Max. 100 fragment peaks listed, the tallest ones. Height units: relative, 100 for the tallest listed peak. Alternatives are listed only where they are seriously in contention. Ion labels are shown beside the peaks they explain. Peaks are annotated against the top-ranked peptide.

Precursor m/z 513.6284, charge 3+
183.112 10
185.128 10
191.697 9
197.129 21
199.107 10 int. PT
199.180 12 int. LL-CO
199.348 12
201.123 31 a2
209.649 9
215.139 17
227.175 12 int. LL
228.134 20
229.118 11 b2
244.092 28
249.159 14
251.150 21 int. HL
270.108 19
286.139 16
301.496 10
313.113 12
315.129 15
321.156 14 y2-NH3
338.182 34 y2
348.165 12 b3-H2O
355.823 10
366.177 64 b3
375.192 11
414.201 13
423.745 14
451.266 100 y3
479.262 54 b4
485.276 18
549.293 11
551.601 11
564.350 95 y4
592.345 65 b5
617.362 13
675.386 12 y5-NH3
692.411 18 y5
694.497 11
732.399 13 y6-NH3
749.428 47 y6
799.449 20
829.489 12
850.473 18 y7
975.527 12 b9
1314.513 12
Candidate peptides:
1. LDHLLPTGQLLYR - 99%
Mods: none; Calculated monoisotopic mass: 1537.8617 Da; Precursor mass error: +1.1 ppm; Backbone bonds with an ion: 10 of 12; Protein match: RecBCD enzyme subunit RecC (recC, Q8KDI2); Species: Chlorobaculum tepidum; Order not fixed by the main ion series: L1-D2, Y12-R13

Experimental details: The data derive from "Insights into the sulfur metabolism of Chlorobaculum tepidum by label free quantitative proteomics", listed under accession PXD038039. The sample material stems from Chlorobaculum tepidum TLS. Conditions of this sample: material: whole cell lysate; time: 20 hours post incubation. The protease here was trypsin. Precursors were fragmented using HCD.